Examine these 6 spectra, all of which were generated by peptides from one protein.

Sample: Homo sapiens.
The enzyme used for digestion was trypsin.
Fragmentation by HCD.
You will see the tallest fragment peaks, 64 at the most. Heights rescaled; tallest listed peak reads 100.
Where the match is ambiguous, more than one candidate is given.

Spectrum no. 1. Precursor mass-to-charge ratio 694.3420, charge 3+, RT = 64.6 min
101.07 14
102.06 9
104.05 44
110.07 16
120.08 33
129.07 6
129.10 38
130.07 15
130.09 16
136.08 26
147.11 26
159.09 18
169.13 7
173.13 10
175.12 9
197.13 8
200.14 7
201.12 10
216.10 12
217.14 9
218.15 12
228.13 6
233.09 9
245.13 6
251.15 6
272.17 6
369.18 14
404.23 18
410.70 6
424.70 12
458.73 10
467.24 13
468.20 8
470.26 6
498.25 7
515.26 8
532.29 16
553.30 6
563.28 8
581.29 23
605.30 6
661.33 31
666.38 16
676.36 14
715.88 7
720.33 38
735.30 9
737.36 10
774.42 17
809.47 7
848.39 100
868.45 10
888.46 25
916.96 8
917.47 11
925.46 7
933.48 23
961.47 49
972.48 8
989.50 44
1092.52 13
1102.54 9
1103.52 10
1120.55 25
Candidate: LYRGN[Deamidated]DQIMTNLEQWAK
P(correct): 99%
Identified fragments:
| m/z | ion |
|---|---|
| 101.07 | immonium Q |
| 102.06 | immonium E |
| 104.05 | immonium M |
| 129.10 | y1-H2O |
| 130.09 | y1-NH3 |
| 136.08 | immonium Y |
| 147.11 | y1 |
| 159.09 | immonium W |
| 200.14 | y2-H2O |
| 201.12 | y2-NH3 |
| 216.10 | internal TN |
| 217.14 | internal IM-CO |
| 218.15 | y2 |
| 228.13 | internal NL |
| 233.09 | internal MT |
| 245.13 | internal IM |
| 404.23 | y3 |
| 424.70 | b7^2+ |
| 515.26 | y4-NH3 |
| 532.29 | y4 |
| 605.30 | b5 |
| 661.33 | y5 |
| 720.33 | b6 |
| 774.42 | y6 |
| 848.39 | b7 |
| 888.46 | y7 |
| 933.48 | a8 |
| 961.47 | b8 |
| 972.48 | y8-NH3 |
| 989.50 | y8 |
| 1092.52 | b9 |
| 1102.54 | y9-H2O |
| 1103.52 | y9-NH3 |
| 1120.55 | y9 |

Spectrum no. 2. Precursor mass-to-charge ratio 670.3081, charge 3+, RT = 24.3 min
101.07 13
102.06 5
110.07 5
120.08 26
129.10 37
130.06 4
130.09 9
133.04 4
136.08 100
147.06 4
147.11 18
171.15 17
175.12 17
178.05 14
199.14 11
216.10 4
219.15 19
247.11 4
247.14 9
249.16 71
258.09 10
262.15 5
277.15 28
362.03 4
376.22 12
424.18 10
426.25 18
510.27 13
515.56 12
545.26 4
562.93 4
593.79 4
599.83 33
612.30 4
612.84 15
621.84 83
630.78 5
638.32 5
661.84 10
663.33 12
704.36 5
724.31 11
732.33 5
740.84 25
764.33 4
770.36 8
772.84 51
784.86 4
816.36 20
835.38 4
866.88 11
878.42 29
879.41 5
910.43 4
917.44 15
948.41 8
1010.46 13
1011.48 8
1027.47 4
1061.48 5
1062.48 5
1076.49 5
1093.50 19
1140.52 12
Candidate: IYTSPC[Carbamidomethyl]M[Oxidation]IQEHQETQK
P(correct): 99%
Identified fragments:
| m/z | ion |
|---|---|
| 101.07 | immonium Q |
| 102.06 | immonium E |
| 110.07 | immonium H |
| 129.10 | y1-H2O |
| 130.09 | y1-NH3 |
| 133.04 | immonium C(cam) |
| 136.08 | immonium Y |
| 147.11 | y1 |
| 249.16 | a2 |
| 277.15 | b2 |
| 376.22 | y3 |
| 724.31 | y11^2+ |
| 740.84 | y12-CH4SO^2+ |
| 764.33 | y12-NH3^2+ |
| 772.84 | y12^2+ |
| 816.36 | y13^2+ |
| 866.88 | y14^2+ |
| 948.41 | y15^2+ |
| 1010.46 | y8-NH3 |
| 1027.47 | y8 |

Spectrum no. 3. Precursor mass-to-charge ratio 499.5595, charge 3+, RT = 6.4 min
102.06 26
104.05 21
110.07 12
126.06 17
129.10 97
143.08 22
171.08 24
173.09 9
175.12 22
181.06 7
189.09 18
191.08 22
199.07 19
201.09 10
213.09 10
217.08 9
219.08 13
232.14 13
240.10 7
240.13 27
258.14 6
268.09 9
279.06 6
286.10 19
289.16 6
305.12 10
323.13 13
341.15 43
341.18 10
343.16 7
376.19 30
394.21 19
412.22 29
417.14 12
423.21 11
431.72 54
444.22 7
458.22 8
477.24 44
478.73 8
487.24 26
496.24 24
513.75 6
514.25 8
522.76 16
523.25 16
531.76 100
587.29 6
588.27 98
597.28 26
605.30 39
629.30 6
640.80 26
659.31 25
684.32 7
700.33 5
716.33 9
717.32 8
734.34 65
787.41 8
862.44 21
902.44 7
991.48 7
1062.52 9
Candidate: ESSMAEKEQTSNR
P(correct): 99%
Identified fragments:
| m/z | ion |
|---|---|
| 102.06 | a1 |
| 104.05 | immonium M |
| 173.09 | internal AE-CO |
| 175.12 | y1 |
| 189.09 | a2 |
| 191.08 | internal SM-CO |
| 199.07 | b2-H2O |
| 201.09 | internal AE |
| 217.08 | b2 |
| 219.08 | internal SM |
| 240.13 | internal EK-H2O |
| 258.14 | internal EK |
| 286.10 | b3-H2O |
| 289.16 | y2 |
| 376.19 | y3 |
| 417.14 | b4-H2O |
| 423.21 | y7-NH3^2+ |
| 431.72 | y7^2+ |
| 458.22 | internal AEKE |
| 477.24 | y4 |
| 487.24 | y8-H2O^2+ |
| 496.24 | y8^2+ |
| 522.76 | y9-H2O^2+ |
| 523.25 | y9-NH3^2+ |
| 531.76 | y9^2+ |
| 587.29 | y5-H2O |
| 588.27 | y5-NH3 |
| 597.28 | y10^2+ |
| 605.30 | y5 |
| 640.80 | y11^2+ |
| 684.32 | y12^2+ |
| 716.33 | y6-H2O |
| 717.32 | y6-NH3 |
| 734.34 | y6 |
| 862.44 | y7 |
| 991.48 | y8 |
| 1062.52 | y9 |

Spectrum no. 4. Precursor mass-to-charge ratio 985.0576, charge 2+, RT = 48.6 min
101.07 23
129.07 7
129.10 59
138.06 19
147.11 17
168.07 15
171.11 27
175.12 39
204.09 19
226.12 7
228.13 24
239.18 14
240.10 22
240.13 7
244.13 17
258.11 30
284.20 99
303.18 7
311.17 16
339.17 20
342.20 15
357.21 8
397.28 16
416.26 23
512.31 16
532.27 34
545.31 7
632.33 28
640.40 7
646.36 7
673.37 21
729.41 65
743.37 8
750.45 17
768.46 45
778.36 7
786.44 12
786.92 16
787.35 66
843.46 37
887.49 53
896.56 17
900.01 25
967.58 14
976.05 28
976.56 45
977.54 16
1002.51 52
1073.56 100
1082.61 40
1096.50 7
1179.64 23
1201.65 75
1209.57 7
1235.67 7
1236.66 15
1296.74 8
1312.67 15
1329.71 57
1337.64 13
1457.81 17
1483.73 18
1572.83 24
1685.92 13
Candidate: GLLLDKQKADTIQELQR
P(correct): 99%
Identified fragments:
| m/z | ion |
|---|---|
| 101.07 | immonium Q |
| 171.11 | b2 |
| 175.12 | y1 |
| 240.10 | internal QE-H2O |
| 244.13 | internal DK |
| 258.11 | internal QE |
| 284.20 | b3 |
| 303.18 | y2 |
| 342.20 | internal LLD |
| 357.21 | internal LDK |
| 397.28 | b4 |
| 416.26 | y3 |
| 512.31 | b5 |
| 545.31 | y4 |
| 640.40 | b6 |
| 673.37 | y5 |
| 729.41 | y12^2+ |
| 750.45 | b7-H2O |
| 768.46 | b7 |
| 786.44 | y6 |
| 786.92 | y13^2+ |
| 843.46 | y14^2+ |
| 887.49 | y7 |
| 896.56 | b8 |
| 900.01 | y15^2+ |
| 967.58 | b9 |
| 976.05 | p-H2O^2+ |
| 976.56 | p-NH3^2+ |
| 1002.51 | y8 |
| 1073.56 | y9 |
| 1082.61 | b10 |
| 1201.65 | y10 |
| 1296.74 | b12 |
| 1312.67 | y11-NH3 |
| 1329.71 | y11 |
| 1457.81 | y12 |
| 1572.83 | y13 |
| 1685.92 | y14 |

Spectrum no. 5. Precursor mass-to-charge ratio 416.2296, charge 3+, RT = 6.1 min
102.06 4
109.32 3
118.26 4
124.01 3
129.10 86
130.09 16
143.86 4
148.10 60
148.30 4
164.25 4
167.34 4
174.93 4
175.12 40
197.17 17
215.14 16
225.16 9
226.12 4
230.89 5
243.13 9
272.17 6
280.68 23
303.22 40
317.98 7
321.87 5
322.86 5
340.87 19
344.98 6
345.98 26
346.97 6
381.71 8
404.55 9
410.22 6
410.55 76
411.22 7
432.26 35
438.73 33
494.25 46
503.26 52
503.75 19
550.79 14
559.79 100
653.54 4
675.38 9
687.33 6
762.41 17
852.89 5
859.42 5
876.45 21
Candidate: KLENSDKEKR
P(correct): 99%
Identified fragments:
| m/z | ion |
|---|---|
| 102.06 | immonium E |
| 175.12 | y1 |
| 215.14 | internal LE-CO |
| 225.16 | b2-NH3 |
| 243.13 | internal LE |
| 272.17 | y4-NH3^2+ |
| 280.68 | y4^2+ |
| 303.22 | y2 |
| 381.71 | y6^2+ |
| 410.22 | p-H2O^3+ |
| 410.55 | p-NH3^3+ |
| 432.26 | y3 |
| 438.73 | y7^2+ |
| 494.25 | y8-H2O^2+ |
| 503.26 | y8^2+ |
| 550.79 | y9-H2O^2+ |
| 559.79 | y9^2+ |
| 675.38 | y5 |
| 687.33 | b6 |
| 762.41 | y6 |
| 859.42 | y7-NH3 |
| 876.45 | y7 |

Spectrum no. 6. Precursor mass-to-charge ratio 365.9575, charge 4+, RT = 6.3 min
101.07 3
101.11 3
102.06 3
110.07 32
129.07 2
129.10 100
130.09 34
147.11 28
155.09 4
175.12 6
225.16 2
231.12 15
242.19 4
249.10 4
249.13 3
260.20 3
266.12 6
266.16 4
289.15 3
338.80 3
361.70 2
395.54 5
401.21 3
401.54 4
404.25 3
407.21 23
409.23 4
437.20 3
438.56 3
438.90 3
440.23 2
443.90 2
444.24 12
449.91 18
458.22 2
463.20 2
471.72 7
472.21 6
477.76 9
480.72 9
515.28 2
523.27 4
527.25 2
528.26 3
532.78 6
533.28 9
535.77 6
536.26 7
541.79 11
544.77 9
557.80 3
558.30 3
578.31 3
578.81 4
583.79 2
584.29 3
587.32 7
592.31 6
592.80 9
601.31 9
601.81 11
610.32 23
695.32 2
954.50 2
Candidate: IKHQHREQGSIK
P(correct): 99%
Identified fragments:
| m/z | ion |
|---|---|
| 101.07 | immonium Q |
| 101.11 | immonium K |
| 102.06 | immonium E |
| 110.07 | immonium H |
| 129.10 | y1-H2O |
| 130.09 | y1-NH3 |
| 147.11 | y1 |
| 225.16 | b2-NH3 |
| 242.19 | b2 |
| 260.20 | y2 |
| 266.12 | internal HQ |
| 266.16 | internal KH |
| 361.70 | p-NH3^4+ |
| 401.21 | b10^3+ |
| 404.25 | y4 |
| 407.21 | y10^3+ |
| 409.23 | y7^2+ |
| 438.90 | b11^3+ |
| 449.91 | y11^3+ |
| 477.76 | y8^2+ |
| 515.28 | y5-NH3 |
| 532.78 | y9-H2O^2+ |
| 533.28 | y9-NH3^2+ |
| 541.79 | y9^2+ |
| 557.80 | b9^2+ |
| 558.30 | b9^2+ isotope |
| 592.31 | b10-H2O^2+ |
| 592.80 | b10-NH3^2+ |
| 601.31 | b10^2+ |
| 601.81 | y10-NH3^2+ |
| 610.32 | y10^2+ |
| 954.50 | y8 |

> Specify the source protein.
Polyamine-modulated factor 1-binding protein 1 (PMFBP1, Q8TBY8).

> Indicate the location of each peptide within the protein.
IYTSPCMIQEHQETQK (225-240), GLLLDKQKADTIQELQR (510-526), ESSMAEKEQTSNR (534-546), KLENSDKEKR (562-571), IKHQHREQGSIK (591-602), LYRGNDQIMTNLEQWAK (879-895).

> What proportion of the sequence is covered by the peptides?
In residues: 85 of 1007, or 8%.